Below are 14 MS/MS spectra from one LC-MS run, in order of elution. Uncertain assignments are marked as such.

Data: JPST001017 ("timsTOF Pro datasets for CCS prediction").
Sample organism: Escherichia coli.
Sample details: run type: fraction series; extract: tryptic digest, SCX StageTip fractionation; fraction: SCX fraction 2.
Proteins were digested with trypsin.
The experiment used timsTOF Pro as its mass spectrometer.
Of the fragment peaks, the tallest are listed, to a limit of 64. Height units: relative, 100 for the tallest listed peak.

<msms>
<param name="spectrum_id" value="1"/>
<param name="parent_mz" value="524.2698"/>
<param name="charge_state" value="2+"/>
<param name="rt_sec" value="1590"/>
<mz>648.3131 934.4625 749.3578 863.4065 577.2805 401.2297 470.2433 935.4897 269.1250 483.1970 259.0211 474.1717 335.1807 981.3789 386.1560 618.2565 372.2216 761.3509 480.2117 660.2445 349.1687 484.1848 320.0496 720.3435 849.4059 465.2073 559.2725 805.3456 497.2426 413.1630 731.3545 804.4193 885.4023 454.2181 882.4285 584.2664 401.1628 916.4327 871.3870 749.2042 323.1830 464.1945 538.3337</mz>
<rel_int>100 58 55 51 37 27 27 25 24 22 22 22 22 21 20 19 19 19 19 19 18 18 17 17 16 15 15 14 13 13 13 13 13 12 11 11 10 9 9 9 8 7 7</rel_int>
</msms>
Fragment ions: 349.1687 y3; 464.1945 y4; 577.2805 y5; 648.3131 y6; 749.3578 y7; 863.4065 y8; 934.4625 y9; 559.2725 y5-H2O; 731.3545 y7-H2O; 916.4327 y9-H2O; 454.2181 b5-NH3
Interpretation: LANTAIDSDK, probability 0.99

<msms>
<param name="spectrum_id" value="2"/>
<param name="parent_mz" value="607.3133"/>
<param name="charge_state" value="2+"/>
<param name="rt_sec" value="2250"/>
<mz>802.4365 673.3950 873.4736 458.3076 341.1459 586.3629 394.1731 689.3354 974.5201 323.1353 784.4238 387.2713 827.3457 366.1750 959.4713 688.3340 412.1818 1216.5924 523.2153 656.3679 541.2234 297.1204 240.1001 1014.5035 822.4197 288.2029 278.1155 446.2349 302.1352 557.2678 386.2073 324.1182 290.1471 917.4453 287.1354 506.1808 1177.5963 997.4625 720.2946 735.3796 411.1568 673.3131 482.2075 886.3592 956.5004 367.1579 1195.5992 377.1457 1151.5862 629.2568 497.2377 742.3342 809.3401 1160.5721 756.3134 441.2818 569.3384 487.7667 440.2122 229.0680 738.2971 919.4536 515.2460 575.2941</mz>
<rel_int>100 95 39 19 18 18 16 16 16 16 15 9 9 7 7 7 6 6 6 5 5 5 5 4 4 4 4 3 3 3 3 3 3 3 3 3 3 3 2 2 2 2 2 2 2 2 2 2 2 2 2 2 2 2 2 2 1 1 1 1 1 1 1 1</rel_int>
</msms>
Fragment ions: 288.2029 y2; 387.2713 y3; 458.3076 y4; 586.3629 y5; 673.3950 y6; 802.4365 y7; 873.4736 y8; 974.5201 y9; 487.7667 y9^2; 240.1001 b2; 341.1459 b3; 412.1818 b4; 541.2234 b5; 756.3134 b7; 827.3457 b8; 441.2818 y4-NH3; 569.3384 y5-NH3; 656.3679 y6-NH3; 784.4238 y7-H2O; 956.5004 y9-H2O; 323.1353 b3-H2O; 324.1182 b3-NH3; 394.1731 b4-H2O; 523.2153 b5-H2O; 738.2971 b7-H2O; 809.3401 b8-H2O; 287.1354 internal-SQA; 302.1352 internal-TAE
Interpretation: (pyro)-QQTAESQAVIR, probability 0.99

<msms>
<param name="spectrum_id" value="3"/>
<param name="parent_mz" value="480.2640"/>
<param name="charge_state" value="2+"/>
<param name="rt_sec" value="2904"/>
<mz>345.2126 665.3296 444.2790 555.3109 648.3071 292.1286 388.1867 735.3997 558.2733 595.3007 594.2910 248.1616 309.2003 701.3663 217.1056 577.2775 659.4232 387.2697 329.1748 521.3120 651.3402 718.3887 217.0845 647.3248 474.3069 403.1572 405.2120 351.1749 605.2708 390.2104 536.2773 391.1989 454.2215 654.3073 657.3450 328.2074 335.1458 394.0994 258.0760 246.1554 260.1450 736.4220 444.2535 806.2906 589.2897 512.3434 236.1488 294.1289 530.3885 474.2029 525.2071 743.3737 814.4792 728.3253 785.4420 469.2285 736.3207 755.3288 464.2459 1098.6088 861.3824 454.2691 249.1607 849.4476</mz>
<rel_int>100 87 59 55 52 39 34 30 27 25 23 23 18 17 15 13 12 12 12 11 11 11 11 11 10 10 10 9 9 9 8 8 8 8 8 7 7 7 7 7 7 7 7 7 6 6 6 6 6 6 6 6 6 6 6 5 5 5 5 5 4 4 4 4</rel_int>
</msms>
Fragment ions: 248.1616 y2; 345.2126 y3; 444.2790 y4; 735.3997 y6; 388.1867 b3; 555.3109 y5-NH3; 718.3887 y6-NH3; 391.1989 internal-YQV; 405.2120 internal-IYQ
Interpretation: (pyro)-QIYQVPTK, probability 0.99

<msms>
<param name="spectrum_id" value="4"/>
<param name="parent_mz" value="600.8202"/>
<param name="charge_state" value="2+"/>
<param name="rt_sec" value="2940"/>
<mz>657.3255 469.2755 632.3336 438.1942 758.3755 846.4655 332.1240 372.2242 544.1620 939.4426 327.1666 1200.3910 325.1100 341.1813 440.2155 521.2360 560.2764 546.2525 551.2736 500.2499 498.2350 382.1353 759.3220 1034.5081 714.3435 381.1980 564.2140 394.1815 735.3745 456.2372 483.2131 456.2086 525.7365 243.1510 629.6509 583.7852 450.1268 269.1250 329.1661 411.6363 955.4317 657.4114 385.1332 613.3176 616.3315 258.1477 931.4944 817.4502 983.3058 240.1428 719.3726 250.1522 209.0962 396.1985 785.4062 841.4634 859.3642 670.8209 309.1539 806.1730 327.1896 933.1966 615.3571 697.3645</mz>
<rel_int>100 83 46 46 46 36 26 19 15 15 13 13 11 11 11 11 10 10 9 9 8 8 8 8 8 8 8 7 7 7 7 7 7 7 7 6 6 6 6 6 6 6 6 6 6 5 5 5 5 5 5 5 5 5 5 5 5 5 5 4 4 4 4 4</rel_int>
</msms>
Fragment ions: 372.2242 y3; 469.2755 y4; 632.3336 y5; 846.4655 y7; 456.2086 b5; 258.1477 y2-NH3; 438.1942 b5-H2O; 551.2736 b6-H2O; 714.3435 b7-H2O
Interpretation: (pyro)-QSGVTIYPPQK, probability 0.90

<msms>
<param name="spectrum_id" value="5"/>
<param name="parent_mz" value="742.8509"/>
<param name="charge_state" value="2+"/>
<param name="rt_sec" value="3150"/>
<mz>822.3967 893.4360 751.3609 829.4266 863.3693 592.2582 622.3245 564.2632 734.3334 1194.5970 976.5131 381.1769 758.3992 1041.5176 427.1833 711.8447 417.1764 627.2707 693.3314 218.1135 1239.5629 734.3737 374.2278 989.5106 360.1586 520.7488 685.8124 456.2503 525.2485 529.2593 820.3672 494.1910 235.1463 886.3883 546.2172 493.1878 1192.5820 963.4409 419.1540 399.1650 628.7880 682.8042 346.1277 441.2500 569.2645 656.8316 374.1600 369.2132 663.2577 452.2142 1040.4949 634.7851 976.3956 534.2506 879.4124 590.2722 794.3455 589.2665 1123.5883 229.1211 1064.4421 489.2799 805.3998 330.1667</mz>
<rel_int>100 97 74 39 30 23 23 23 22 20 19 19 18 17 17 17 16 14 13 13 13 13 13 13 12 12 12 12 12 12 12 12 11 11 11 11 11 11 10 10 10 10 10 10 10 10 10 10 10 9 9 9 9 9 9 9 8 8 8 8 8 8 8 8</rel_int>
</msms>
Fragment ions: 381.1769 y3; 452.2142 y4; 622.3245 y6; 751.3609 y7; 822.3967 y8; 893.4360 y9; 1040.4949 y10; 520.7488 y10^2; 628.7880 y12^2; 229.1211 b2; 330.1667 b3; 592.2582 b5; 734.3334 b7; 863.3693 b8; 758.3992 y8-CH4SO; 569.2645 y11-H2O^2; 1192.5820 y12-CH4SO; 1239.5629 y12-NH3; 427.1833 b4-H2O; 564.2632 a5; 493.1878 internal-ETDF
Interpretation: VETDFAAEVAAM(ox)SK, probability 0.99

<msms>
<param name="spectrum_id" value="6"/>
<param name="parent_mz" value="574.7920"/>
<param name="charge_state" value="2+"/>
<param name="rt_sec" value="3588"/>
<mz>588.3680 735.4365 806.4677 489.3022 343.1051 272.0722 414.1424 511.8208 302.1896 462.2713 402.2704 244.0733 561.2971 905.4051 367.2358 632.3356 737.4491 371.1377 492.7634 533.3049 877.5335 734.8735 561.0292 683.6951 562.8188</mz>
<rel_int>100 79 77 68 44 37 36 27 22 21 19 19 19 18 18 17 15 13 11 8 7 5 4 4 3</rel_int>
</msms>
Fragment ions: 402.2704 y4; 489.3022 y5; 588.3680 y6; 735.4365 y7; 806.4677 y8; 272.0722 b2; 343.1051 b3; 414.1424 b4; 244.0733 a2
Interpretation: (pyro)-QC(cam)AAFVSGVVK, probability 0.99

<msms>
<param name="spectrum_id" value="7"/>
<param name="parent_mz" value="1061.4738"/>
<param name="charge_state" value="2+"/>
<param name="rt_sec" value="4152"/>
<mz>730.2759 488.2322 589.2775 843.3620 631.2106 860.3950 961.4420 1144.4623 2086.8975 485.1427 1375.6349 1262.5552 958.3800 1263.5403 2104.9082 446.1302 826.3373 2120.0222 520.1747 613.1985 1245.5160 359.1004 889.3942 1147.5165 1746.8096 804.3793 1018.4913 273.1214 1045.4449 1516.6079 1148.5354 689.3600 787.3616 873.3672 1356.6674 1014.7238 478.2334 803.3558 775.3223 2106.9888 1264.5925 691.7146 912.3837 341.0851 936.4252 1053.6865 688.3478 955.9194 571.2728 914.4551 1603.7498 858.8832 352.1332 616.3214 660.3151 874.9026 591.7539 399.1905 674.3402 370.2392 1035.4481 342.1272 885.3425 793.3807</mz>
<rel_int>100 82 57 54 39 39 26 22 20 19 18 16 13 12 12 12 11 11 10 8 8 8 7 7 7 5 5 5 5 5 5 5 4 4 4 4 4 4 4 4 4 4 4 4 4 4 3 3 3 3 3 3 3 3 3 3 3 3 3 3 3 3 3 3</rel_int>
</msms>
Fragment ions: 488.2322 y4; 589.2775 y5; 688.3478 y6; 961.4420 y9; 1147.5165 y10; 1375.6349 y12; 1746.8096 y16; 520.1747 b5; 860.3950 b8; 1262.5552 b11; 571.2728 y5-H2O; 793.3807 y14-NH3^2; 359.1004 b3-NH3; 446.1302 b4-NH3; 631.2106 b6-NH3; 730.2759 b7-NH3; 843.3620 b8-NH3; 958.3800 b9-NH3; 1144.4623 b10-NH3; 1245.5160 b11-NH3; 1516.6079 b14-NH3; 342.1272 internal-PED
Interpretation: C(cam)SQSGQVLDWTGDVTPEDK, probability 0.99

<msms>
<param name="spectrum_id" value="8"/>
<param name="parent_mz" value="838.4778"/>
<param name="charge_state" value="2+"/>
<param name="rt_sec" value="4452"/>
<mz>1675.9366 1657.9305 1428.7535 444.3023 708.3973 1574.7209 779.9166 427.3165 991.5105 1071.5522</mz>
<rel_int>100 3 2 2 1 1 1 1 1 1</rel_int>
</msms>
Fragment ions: 444.3023 y3; 708.3973 y12^2; 1071.5522 y9-NH3
Interpretation: FITIINNTLSDIRR, probability 0.60 or anything else, probability 0.40

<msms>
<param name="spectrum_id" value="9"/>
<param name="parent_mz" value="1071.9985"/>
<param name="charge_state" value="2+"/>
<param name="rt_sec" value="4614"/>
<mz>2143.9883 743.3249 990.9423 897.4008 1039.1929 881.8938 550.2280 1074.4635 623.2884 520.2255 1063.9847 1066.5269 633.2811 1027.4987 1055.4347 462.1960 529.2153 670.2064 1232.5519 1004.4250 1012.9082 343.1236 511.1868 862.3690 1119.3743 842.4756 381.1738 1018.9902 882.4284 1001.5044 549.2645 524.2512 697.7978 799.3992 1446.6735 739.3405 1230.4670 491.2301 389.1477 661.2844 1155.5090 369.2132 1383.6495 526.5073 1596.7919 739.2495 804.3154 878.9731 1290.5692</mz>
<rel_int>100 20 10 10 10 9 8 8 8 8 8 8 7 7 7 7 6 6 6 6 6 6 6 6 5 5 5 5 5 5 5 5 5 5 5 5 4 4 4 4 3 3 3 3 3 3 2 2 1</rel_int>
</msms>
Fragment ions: 739.3405 y5; 1596.7919 y13; 389.1477 b3; 743.3249 b7; 1383.6495 y11-NH3; 897.4008 b9-H2O
Interpretation: WSDGTPVTAQDFVYSWQR, probability 0.60 or anything else, probability 0.40

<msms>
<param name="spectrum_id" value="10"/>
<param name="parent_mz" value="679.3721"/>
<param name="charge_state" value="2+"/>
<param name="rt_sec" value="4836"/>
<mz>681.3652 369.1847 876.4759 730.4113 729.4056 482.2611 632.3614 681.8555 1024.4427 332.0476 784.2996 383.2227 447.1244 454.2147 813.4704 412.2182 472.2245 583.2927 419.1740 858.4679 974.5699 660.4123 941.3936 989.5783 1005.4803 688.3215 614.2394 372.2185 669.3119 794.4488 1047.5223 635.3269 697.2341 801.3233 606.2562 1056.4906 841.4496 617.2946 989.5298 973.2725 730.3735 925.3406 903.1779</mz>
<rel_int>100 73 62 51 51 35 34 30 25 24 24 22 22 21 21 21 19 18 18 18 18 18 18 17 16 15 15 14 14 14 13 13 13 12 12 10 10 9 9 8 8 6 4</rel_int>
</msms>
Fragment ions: 632.3614 y6; 729.4056 y7; 876.4759 y8; 989.5783 y9; 482.2611 b5; 858.4679 y8-H2O
Interpretation: (pyro)-QTGVIFPADSVKL, probability 0.90

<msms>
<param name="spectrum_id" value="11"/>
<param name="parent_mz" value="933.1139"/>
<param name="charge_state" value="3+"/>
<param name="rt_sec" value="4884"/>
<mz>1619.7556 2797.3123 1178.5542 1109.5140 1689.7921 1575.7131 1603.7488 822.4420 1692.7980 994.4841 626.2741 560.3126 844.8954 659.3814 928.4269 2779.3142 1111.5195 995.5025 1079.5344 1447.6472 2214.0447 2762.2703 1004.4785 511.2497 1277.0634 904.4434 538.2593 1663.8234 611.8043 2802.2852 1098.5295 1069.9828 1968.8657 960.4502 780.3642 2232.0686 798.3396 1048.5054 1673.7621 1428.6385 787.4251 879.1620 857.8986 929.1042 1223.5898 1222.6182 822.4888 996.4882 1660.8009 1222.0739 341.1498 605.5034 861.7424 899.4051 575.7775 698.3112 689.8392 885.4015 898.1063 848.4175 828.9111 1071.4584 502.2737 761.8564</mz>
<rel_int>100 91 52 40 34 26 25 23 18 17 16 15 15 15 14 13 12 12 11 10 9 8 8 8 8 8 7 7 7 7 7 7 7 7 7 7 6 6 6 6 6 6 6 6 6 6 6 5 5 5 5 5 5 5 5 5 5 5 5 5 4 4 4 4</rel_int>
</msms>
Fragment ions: 560.3126 y5; 659.3814 y6; 822.4420 y7; 994.4841 y9; 1109.5140 y10; 611.8043 y11^2; 761.8564 y14^2; 1619.7556 y15; 1004.4785 y19^2; 2232.0686 y21; 960.4502 b9; 1178.5542 b11; 1447.6472 b14; 1575.7131 b15; 844.8954 b16^2; 1069.9828 b20^2; 1673.7621 y16-NH3; 2214.0447 y21-H2O; 2797.3123 parent; 511.2497 internal-PGDQL; 626.2741 internal-PGDQLD
Interpretation: FDGFVHSIGFAPGDQLDGDYVNAVTR, probability 0.90

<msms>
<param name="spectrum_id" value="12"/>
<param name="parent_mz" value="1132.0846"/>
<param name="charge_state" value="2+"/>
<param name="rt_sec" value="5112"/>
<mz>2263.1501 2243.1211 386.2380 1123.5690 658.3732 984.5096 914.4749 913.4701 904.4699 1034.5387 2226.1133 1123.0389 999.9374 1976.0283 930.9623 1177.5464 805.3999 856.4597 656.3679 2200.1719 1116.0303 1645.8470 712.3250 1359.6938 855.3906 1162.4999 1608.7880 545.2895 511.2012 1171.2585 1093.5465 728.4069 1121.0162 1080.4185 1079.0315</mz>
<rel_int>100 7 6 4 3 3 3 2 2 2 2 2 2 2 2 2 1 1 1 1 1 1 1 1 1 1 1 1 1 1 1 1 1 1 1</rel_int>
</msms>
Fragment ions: 386.2380 y4; 656.3679 y8; 856.4597 y10; 913.4701 y11; 984.5096 y12; 1359.6938 y15; 1976.0283 y21; 545.2895 b6; 658.3732 b7; 805.3999 b8; 904.4699 b9; 1123.5690 parent-NH3^2; 2263.1501 parent
Interpretation: VSTGSLIM(ox)VFEVAGEAGAAAPAAK, probability 0.90

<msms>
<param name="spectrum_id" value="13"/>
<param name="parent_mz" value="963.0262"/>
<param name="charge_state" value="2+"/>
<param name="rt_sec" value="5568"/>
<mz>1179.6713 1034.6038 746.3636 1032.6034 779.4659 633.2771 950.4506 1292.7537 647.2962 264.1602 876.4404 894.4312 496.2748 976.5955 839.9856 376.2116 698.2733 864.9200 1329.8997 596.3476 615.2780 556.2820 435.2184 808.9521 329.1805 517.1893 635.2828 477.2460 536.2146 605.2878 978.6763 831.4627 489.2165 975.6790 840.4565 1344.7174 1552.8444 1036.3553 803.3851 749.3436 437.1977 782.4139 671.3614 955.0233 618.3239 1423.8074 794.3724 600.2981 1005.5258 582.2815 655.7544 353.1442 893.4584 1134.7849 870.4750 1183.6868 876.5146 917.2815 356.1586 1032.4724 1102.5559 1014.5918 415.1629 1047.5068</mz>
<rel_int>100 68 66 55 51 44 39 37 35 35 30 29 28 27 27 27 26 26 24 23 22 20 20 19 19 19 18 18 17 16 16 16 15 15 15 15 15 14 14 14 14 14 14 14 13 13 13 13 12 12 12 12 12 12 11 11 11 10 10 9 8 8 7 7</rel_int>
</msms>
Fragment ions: 496.2748 y4; 779.4659 y7; 1032.6034 y10; 1179.6713 y11; 1292.7537 y12; 633.2771 b5; 746.3636 b6; 950.4506 b8; 1047.5068 b9; 1014.5918 y10-H2O; 615.2780 b5-H2O; 605.2878 a5
Interpretation: VFQEEIFGPVLAVTTFK, probability 0.90

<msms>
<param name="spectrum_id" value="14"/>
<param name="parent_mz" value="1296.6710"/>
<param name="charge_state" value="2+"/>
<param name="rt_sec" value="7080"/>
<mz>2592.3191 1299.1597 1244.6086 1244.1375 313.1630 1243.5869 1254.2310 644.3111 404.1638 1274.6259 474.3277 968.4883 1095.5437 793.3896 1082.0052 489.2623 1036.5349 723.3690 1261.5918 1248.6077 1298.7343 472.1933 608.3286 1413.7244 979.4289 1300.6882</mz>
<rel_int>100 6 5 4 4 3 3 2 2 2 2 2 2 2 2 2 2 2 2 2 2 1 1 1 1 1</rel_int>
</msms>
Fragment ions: 474.3277 y4; 723.3690 b6; 1413.7244 b13; 1244.1375 y22-H2O^2; 2592.3191 parent
Interpretation: SFDFILNTVAAPHNLDDFTTLLK, probability 0.60 or anything else, probability 0.40